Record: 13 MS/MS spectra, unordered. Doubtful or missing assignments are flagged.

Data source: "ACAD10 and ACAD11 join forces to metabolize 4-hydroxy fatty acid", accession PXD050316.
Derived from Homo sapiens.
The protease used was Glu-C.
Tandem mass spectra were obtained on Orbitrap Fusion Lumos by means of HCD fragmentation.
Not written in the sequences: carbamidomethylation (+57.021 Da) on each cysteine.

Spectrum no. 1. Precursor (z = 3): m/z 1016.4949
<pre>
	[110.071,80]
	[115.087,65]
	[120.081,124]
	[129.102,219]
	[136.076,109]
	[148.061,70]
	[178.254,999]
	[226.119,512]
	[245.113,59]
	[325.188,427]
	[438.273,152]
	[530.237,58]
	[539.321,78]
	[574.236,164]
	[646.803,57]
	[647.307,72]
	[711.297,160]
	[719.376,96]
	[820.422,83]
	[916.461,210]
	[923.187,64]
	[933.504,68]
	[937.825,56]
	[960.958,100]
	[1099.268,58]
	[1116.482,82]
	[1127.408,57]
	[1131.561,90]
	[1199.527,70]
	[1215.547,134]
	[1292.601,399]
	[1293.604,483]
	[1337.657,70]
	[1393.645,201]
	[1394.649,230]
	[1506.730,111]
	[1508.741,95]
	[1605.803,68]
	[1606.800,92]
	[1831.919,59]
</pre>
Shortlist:
#1 AMQQADDWLGVPQVITPEEIIHPDVDE via the M+2 peak, strong
#2 AMQQADDWLGVPQ[Deamidated]VITPEEIIHPDVDE via the M+1 peak, very weak
The extra dalton could be deamidation or an isotope peak.
Chemical formula: C134H205N33O46S | Bonds covered: 10 of 26
Fragment matches (first sequence): {"110.071": "imm H", "148.061": "y1", "325.188": "VPQ internal", "438.273": "PQVI internal", "530.237": "b5", "539.321": "PQVIT internal", "574.236": "y5", "646.803": "y11(2+)", "647.307": "y11(2+) 13C", "711.297": "y6", "719.376": "PEEIIH internal", "1116.482": "b10", "1215.547": "b11", "1292.601": "y11", "1293.604": "y11 13C", "1393.645": "y12", "1394.649": "y12 13C", "1506.730": "y13", "1605.803": "y14", "1606.800": "y14 13C"}

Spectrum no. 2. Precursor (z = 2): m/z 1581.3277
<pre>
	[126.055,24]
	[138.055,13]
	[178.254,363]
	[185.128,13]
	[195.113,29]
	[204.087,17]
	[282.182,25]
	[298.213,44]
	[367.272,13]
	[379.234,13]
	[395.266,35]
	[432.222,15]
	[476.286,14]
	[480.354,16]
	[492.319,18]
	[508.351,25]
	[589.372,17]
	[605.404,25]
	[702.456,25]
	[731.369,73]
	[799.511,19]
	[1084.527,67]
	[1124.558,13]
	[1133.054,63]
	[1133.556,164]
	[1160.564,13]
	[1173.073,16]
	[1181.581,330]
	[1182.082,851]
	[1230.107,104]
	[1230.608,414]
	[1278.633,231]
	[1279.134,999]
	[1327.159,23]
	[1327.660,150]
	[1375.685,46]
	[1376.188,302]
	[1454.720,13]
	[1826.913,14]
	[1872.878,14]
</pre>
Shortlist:
#1 LALLPPPPPPPPTPATPTSSASNLDLGEQRE via the M+1 peak, strong
Chemical formula: C141H226N36O46 | Bonds covered: 12 of 30
Fragment matches: {"185.128": "b2", "298.213": "b3", "395.266": "ALLP internal", "432.222": "y3", "480.354": "a5", "508.351": "b5", "605.404": "b6", "702.456": "b7", "731.369": "y6", "799.511": "b8", "1084.527": "y21(2+)", "1133.054": "y22(2+)", "1133.556": "y22(2+) 13C", "1160.564": "y10", "1173.073": "y23-17(2+)", "1181.581": "y23(2+)", "1182.082": "y23(2+) 13C", "1230.107": "y24(2+)", "1230.608": "y24(2+) 13C", "1278.633": "y25(2+)", "1279.134": "y25(2+) 13C", "1327.159": "y26(2+)", "1327.660": "y26(2+) 13C", "1375.685": "y27(2+)", "1376.188": "y27(2+) 13C"}

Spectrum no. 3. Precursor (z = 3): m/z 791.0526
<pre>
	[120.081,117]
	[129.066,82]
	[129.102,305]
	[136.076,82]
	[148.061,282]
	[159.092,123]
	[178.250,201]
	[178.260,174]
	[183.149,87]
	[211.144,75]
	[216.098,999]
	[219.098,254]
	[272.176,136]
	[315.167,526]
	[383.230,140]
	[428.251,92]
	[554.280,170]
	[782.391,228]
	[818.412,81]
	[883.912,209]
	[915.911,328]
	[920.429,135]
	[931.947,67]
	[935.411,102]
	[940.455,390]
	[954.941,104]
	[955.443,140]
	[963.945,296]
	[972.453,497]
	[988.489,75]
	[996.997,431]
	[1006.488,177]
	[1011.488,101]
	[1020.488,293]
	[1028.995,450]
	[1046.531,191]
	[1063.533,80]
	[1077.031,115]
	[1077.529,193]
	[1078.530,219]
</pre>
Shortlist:
#1 TNVILSM[Oxidation]DNNRSLDLDSIIAE with a sodium ion in place of a proton (+21.982 Da); the site is not settled, strong
Fragment matches: {"148.061": "y1", "216.098": "b2", "219.098": "y2", "315.167": "b3", "428.251": "b4", "782.391": "y7", "883.912": "y16-64(2+)", "915.911": "y16(2+)", "920.429": "b16(2+)", "940.455": "y17-64(2+)", "954.941": "b17-18(2+)", "955.443": "b17-18(2+) 13C", "963.945": "b17(2+)", "972.453": "y17(2+)", "996.997": "y18-64(2+)", "1011.488": "b18-18(2+)", "1020.488": "b18(2+)", "1028.995": "y18(2+)", "1046.531": "y19-64(2+)", "1077.031": "b19(2+)", "1077.529": "b19(2+) 13C", "1078.530": "y19(2+)"}

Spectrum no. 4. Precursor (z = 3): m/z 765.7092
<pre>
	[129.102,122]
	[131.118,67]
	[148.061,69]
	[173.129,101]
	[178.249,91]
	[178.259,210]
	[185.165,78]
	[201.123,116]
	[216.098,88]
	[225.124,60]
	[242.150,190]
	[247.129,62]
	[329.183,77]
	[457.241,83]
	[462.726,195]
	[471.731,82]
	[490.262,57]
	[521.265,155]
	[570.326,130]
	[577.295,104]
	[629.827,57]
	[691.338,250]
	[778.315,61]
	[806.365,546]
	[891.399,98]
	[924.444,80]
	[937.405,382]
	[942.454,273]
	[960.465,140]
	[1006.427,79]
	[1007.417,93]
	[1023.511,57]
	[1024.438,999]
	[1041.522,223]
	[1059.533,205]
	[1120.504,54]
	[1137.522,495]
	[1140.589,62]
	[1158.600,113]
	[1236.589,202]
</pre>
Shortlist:
#1 LQSQISDTSVVLSMDNSRSLD, very strong
Chemical formula: C93H159N27O38S | Bonds covered: 14 of 20
Fragment matches: {"173.129": "IS-28 internal", "201.123": "IS internal", "216.098": "QS internal", "225.124": "b2-17", "242.150": "b2", "247.129": "y2", "329.183": "b3", "457.241": "b4", "490.262": "y4", "570.326": "b5", "577.295": "y5", "691.338": "y6", "806.365": "y7", "937.405": "y8", "942.454": "b9-18", "960.465": "b9", "1006.427": "y9-18", "1007.417": "y9-17", "1024.438": "y9", "1041.522": "b10-18", "1059.533": "b10", "1120.504": "y10-17", "1137.522": "y10", "1140.589": "b11-18", "1158.600": "b11", "1236.589": "y11"}

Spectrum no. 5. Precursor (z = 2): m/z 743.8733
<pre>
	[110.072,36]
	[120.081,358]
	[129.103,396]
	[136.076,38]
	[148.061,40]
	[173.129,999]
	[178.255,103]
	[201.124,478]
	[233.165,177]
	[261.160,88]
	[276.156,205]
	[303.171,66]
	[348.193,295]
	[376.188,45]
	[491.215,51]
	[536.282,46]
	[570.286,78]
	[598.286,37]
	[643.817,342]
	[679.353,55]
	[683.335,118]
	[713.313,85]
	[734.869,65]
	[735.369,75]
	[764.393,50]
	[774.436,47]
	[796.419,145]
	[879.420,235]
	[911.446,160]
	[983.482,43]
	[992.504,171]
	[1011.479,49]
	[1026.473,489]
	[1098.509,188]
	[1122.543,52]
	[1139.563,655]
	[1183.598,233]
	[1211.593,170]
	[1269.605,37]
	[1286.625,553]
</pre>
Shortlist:
#1 SIFLDDLGTNLKE + a sodium ion in place of a proton (+21.982 Da) (site open), strong
Fragment matches: {"120.081": "imm F", "148.061": "y1", "173.129": "a2", "201.124": "b2", "233.165": "IF-28 internal", "261.160": "IF internal", "276.156": "y2", "348.193": "b3", "376.188": "FLD internal", "570.286": "y10(2+)", "643.817": "y11(2+)", "713.313": "b6", "734.869": "parent-18(2+)", "735.369": "parent-17(2+)", "774.436": "y7", "911.446": "y8", "1026.473": "y9", "1098.509": "b10", "1139.563": "y10", "1183.598": "a11", "1211.593": "b11", "1269.605": "y11-17", "1286.625": "y11"}

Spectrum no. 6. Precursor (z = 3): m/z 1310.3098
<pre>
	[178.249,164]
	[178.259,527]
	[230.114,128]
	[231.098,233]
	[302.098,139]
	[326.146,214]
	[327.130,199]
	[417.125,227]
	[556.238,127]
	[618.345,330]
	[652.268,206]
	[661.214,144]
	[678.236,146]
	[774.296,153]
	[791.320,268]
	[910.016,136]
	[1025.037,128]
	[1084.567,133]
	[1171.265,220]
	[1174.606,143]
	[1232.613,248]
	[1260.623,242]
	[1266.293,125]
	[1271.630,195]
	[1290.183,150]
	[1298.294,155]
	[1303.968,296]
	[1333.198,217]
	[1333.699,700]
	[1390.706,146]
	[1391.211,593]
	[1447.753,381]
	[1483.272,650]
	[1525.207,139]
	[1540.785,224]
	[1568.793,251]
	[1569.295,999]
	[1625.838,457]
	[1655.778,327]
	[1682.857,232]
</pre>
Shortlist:
#1 DGEDFNLGDALDSSN[Deamidated]SMQTIQKTTTRRIVDGKVVSE via the M+1 peak, weak
#2 DGEDFNLGDALDSSNSMQ[Deamidated]TIQKTTTRRIVDGKVVSE via the M+1 peak, very weak
#3 DGEDFNLGDALDSSNSMQTIQ[Deamidated]KTTTRRIVDGKVVSE via the M+1 peak, very weak
Fragment matches (first sequence): {"230.114": "QT internal", "302.098": "b3", "417.125": "b4", "618.345": "y6", "661.214": "b6-17", "678.236": "b6", "774.296": "b7-17", "791.320": "b7", "1271.630": "y35(3+)", "1290.183": "y23(2+)", "1303.968": "parent-18(3+)", "1333.699": "y24(2+)", "1391.211": "y25(2+)", "1447.753": "y26(2+)", "1483.272": "y27(2+)", "1540.785": "y28(2+)", "1569.295": "y29(2+)", "1625.838": "y30(2+)", "1655.778": "b30(2+)", "1682.857": "y31(2+)"}

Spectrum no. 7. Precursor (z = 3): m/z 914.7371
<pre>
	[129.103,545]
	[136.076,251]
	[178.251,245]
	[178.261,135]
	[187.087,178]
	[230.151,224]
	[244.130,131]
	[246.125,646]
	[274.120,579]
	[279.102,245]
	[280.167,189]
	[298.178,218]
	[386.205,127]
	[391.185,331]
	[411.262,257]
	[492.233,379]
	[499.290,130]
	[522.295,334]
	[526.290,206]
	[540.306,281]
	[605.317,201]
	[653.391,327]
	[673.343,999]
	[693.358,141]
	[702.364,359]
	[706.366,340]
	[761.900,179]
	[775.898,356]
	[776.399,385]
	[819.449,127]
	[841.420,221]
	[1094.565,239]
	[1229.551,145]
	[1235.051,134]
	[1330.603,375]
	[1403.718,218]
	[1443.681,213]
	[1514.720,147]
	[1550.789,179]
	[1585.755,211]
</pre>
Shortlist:
#1 SWTDQDSKDSTYSM[Oxidation]SSTLTLTKDE, strong
Chemical formula: C113H176N28O49S | Bonds covered: 7 of 23
Fragment matches: {"136.076": "imm Y", "246.125": "a2", "274.120": "b2", "391.185": "y3", "492.233": "y4", "605.317": "y5", "706.366": "y6", "819.449": "y7", "1094.565": "y10", "1235.051": "y22(2+)"}

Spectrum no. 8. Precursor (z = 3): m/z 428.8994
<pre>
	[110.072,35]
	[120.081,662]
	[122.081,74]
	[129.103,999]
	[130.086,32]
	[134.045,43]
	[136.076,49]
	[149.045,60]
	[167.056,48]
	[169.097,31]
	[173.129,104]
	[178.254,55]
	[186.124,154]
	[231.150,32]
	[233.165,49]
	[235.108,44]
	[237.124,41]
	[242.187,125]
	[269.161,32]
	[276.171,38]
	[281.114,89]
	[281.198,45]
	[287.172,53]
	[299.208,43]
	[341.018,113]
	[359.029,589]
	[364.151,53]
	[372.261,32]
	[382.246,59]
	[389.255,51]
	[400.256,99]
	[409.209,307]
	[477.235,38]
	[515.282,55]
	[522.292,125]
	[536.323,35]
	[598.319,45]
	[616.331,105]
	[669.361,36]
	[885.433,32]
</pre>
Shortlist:
#1 TGKITDFIKFD, very strong
Chemical formula: C60H93N13O18 | Bonds covered: 7 of 10
Fragment matches: {"120.081": "imm F", "134.045": "y1", "269.161": "b3-18", "281.114": "y2", "287.172": "b3", "299.208": "GKI internal", "364.151": "TDF internal", "372.261": "a4", "382.246": "b4-18", "389.255": "FIK internal", "400.256": "b4", "409.209": "y3", "477.235": "ITDF internal", "522.292": "y4", "536.323": "FIKF internal", "598.319": "b6-18", "616.331": "b6", "669.361": "y5", "885.433": "y7"}

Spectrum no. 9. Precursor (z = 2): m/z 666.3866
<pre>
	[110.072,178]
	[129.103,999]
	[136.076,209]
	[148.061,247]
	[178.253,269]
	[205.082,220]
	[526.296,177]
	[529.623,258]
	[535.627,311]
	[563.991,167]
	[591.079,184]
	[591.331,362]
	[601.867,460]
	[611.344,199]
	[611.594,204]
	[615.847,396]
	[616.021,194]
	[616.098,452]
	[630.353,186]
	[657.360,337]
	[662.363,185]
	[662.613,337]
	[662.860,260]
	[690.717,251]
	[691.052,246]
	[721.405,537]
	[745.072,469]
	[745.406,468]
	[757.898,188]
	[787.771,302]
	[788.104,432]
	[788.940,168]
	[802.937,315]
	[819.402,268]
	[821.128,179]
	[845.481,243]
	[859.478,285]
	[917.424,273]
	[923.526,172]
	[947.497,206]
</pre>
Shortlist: unassigned

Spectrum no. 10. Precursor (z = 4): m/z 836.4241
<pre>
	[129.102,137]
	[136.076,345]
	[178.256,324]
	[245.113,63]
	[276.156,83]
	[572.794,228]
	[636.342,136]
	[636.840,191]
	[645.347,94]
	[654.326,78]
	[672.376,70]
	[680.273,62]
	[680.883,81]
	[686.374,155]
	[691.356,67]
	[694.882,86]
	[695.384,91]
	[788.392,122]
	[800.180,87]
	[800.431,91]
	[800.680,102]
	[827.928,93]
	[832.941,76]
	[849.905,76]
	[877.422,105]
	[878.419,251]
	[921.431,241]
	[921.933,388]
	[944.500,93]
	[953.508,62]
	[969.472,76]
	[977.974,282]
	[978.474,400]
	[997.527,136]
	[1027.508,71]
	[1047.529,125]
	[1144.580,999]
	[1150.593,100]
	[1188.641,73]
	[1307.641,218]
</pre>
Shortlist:
#1 VDIRKDLYANTVLSGGTTMYPGIADRMQKE, strong
Chemical formula: C144H236N40O47S2 | Bonds covered: 10 of 29
Fragment matches: {"136.076": "imm Y", "276.156": "y2", "572.794": "y10(2+)", "636.342": "b11-18(2+)", "636.840": "b11-17(2+)", "645.347": "b11(2+)", "654.326": "y11(2+)", "686.374": "b12-17(2+)", "691.356": "y5", "694.882": "b12(2+)", "695.384": "b12(2+) 13C", "877.422": "y7", "921.431": "y17(2+)", "921.933": "y17(2+) 13C", "944.500": "b18-17(2+)", "977.974": "y18(2+)", "978.474": "y18(2+) 13C", "1027.508": "y19(2+)", "1047.529": "y9", "1144.580": "y10", "1188.641": "b10", "1307.641": "y11"}

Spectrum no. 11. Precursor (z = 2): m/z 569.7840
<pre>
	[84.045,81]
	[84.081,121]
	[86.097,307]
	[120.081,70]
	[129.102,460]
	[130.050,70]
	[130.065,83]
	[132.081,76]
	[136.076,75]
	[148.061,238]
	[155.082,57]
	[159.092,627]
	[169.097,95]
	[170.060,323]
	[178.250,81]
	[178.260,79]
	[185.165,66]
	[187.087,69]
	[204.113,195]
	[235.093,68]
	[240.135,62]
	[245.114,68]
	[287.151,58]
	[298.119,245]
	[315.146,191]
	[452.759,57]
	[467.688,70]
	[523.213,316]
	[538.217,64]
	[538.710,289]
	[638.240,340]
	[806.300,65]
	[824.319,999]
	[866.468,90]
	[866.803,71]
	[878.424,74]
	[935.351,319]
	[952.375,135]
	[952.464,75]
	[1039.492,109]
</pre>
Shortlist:
#1 VSALDQEIIE with a sodium ion in place of a proton (+21.982 Da) (unlocalised), weak
Fragment matches: {"84.045": "imm E-18", "86.097": "imm L/I", "130.050": "y1-18", "148.061": "y1", "169.097": "b2-18", "240.135": "b3-18", "878.424": "b8", "952.464": "y8", "1039.492": "y9"}

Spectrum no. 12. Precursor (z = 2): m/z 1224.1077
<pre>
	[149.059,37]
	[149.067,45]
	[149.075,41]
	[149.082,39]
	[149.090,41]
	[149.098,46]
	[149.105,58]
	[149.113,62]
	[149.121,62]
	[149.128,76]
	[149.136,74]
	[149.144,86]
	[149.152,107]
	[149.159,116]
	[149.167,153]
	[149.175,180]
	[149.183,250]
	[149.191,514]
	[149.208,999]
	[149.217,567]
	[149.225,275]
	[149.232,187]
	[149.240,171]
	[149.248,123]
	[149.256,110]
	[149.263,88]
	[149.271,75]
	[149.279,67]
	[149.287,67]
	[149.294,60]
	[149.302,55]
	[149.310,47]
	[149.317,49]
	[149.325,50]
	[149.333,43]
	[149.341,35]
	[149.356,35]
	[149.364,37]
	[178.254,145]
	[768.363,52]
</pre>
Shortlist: unidentified

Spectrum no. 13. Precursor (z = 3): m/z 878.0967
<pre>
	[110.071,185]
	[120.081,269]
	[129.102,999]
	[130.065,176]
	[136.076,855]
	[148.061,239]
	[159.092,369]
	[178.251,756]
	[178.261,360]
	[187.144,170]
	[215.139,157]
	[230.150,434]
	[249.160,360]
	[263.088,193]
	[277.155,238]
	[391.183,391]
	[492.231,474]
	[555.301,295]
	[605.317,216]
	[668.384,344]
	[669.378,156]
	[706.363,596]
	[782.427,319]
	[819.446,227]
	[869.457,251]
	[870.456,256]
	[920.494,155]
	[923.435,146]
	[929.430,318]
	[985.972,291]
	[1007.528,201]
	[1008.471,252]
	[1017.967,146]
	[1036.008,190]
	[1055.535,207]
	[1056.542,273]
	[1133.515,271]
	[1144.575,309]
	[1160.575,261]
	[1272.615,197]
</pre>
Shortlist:
#1 LYANTVLSGGTTMYPGIADRM[Oxidation]QKE, very weak
#2 LYANTVLSGGTTM[Oxidation]YPGIADRMQKE, very weak
The peaks do not settle the modification site.
Fragment matches (first sequence): {"136.076": "imm Y", "148.061": "y1", "249.160": "a2", "277.155": "b2", "929.430": "y17(2+)", "985.972": "y18(2+)", "1160.575": "y10"}